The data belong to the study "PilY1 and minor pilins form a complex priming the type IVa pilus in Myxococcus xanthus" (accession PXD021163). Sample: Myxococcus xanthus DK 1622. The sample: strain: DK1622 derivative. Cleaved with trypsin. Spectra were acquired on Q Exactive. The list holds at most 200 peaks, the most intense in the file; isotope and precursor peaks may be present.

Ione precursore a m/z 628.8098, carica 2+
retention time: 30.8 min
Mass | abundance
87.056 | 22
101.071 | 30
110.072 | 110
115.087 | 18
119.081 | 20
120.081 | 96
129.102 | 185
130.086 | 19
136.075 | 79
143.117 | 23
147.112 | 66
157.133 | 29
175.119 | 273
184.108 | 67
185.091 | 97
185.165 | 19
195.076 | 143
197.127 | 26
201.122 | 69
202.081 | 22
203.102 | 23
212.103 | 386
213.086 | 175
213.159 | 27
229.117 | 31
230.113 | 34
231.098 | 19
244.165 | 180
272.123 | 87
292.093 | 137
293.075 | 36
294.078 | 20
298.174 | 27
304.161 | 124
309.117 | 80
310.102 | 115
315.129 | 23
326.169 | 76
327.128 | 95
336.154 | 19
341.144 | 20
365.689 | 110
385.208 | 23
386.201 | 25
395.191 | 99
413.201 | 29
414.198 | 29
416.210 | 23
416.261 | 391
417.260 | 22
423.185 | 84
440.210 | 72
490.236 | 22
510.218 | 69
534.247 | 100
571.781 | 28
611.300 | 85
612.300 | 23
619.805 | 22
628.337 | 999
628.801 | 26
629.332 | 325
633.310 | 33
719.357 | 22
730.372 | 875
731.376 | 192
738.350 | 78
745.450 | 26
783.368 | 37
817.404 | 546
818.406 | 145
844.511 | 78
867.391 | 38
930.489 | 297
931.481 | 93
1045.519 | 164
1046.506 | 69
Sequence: NPDLSPVTEER (confidence 0.99)
Elemental formula: C52H85N15O21
Calculated mass: 1255.6044 Da
Precursor mass error: +0.5 ppm
Share of listed intensity explained: 55%
Bond coverage: 9 of 10
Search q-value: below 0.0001
Labelled peaks: a1 at 87.06; y1 at 175.12; a2 at 184.11; internal SP at 185.09; b2-NH3 at 195.08; internal PV at 197.13; internal LS at 201.12; internal TE-CO at 203.10; b2 at 212.10; internal PD at 213.09; internal DL at 229.12; internal TE at 231.10; internal LSP at 298.17; y2 at 304.16; b3-H2O at 309.12; b3-NH3 at 310.10; internal PDL at 326.17; b3 at 327.13; y6++ at 365.69; internal SPVT at 385.21; internal PDLS at 413.20; b4-NH3 at 423.19; b4 at 440.21; b5-NH3 at 510.22; y4 at 534.25; y10++ at 571.78; precursor-H2O++ at 619.81; y5 at 633.31; y6 at 730.37; y6 iso1 at 731.38; y7 at 817.40; y7 iso1 at 818.41; y8 at 930.49; y9 at 1045.52